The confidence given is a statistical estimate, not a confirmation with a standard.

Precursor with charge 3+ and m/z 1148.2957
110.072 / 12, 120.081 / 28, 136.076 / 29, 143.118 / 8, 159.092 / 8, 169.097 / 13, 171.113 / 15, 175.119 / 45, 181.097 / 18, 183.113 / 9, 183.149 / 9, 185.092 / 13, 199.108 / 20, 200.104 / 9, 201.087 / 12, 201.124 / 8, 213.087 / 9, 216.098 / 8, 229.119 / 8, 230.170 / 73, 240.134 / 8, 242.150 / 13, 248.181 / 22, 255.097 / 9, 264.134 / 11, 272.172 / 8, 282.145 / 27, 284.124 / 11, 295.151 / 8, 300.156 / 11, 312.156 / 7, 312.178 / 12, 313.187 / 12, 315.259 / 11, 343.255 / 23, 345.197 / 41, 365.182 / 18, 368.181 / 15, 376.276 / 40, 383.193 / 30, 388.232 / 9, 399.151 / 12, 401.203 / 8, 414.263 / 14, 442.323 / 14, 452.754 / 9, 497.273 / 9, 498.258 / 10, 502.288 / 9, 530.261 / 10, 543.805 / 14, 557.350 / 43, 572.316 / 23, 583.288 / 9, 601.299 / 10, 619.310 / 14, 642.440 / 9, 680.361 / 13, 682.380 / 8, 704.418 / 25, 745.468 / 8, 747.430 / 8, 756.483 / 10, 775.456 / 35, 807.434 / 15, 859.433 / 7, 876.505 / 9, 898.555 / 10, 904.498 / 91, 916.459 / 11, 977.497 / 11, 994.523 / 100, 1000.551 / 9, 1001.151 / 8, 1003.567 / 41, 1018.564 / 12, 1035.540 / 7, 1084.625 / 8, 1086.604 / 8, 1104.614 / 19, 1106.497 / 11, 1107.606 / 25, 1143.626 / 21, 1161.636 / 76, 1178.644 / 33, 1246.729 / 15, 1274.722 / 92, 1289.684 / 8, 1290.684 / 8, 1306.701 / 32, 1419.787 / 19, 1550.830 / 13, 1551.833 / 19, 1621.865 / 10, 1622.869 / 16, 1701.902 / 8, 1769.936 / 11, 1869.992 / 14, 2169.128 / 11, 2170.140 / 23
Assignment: (+229.16)-IVDFAEVTGIPTTTFAMLQALPNTALWHR (prob. 90%)
Chemical formula: C156[13C]4H249N38[15N]O43S
Mass error: +9.6 ppm
Intensity explained: 69%
Bonds covered: 22 of 28
From protein: Elongator protein 3/MiaB/NifB (Synpcc7942_1621, Q31MR8)
Organism: Synechococcus elongatus
Residues the ladder does not order: P11-T13, T14-F15, P22-T24, A25-L26
Labelled peaks: 110.07: Imm-H; 120.08: Imm-F; 143.12: GI-CO internal; 159.09: Imm-W; 171.11: GI internal; 175.12: y1; 181.10: PT-H2O internal; 183.11: VT-H2O internal; 199.11: PT internal; 200.10: QA internal; 201.09: AE internal; 201.12: VT internal; 216.10: NT internal; 229.12: EV internal; 230.17: cleaved tag; 242.15: LQ internal; 282.15: AEV-H2O internal; 295.15: y2-NH3; 300.16: AEV internal; 312.18: y2; 313.19: LQA internal; 315.26: a1; 343.26: b1; 401.20: AEVT internal; 442.32: b2; 497.27: PNTAL internal; 498.26: y3; 557.35: b3; 619.31: PTTTFA internal; 682.38: y5; 704.42: b4; 775.46: b5; 876.51: a6; 904.50: b6; 977.50: y8-NH3; 994.52: y8; 1003.57: b7; 1086.60: b8-H2O; 1104.61: b8; 1107.61: y9; 1143.63: b9-H2O; 1161.64: b9; 1178.64: y10; 1246.73: a10; 1274.72: b10; 1289.68: y11-NH3; 1290.68: y11-NH3 13C; 1306.70: y11; 1419.79: y12; 1550.83: y13; 1551.83: y13 13C; 1621.87: y14; 1622.87: y14 13C; 1869.99: y16; 2169.13: y19; 2170.14: y19 13C

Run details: The sample material stems from Synechococcus elongatus PCC 7942 = FACHB-805. The enzyme used for digestion was trypsin.